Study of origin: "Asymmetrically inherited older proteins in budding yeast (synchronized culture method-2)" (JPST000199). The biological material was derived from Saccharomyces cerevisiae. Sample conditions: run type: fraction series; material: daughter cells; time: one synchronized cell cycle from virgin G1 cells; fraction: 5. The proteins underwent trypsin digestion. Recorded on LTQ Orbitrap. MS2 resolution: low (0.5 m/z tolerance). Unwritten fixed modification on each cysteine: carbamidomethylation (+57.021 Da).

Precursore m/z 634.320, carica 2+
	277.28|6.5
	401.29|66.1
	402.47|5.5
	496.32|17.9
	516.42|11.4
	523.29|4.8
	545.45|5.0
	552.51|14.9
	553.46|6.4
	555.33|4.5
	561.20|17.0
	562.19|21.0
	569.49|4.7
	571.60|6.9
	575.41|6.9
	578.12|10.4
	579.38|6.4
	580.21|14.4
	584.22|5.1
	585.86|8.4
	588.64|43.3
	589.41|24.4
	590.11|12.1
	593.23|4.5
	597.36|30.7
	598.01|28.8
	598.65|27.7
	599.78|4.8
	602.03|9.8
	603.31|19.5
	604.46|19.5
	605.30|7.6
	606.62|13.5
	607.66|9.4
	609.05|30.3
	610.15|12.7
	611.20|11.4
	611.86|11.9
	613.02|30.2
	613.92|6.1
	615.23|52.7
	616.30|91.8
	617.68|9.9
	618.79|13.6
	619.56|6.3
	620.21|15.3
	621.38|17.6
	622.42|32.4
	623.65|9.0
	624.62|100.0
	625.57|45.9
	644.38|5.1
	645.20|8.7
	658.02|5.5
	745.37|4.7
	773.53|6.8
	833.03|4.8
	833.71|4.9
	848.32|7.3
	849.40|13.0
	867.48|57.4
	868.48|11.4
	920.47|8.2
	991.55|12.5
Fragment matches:
  277.28 b2
  401.29 y3
  402.47 y3 isotope
  496.32 y8++
  516.42 y4
  578.12 y9++
  644.38 y5
  773.53 y6
  849.40 b7-H2O
  867.48 b7
  868.48 b7 isotope
  920.47 y7
  991.55 y8
What it could be: {"IYAFEKDPER": "99%"}
Mods: none
Chemical formula: C58H86N14O18
Calculated monoisotopic mass: 1266.6245 Da
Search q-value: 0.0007
Protein match: 25S rRNA (cytosine(2278)-C(5))-methyltransferase (RCM1, P53972)
Position in protein: 276-285
Taxon: Saccharomyces cerevisiae
Neutral mass: 1266.625 Da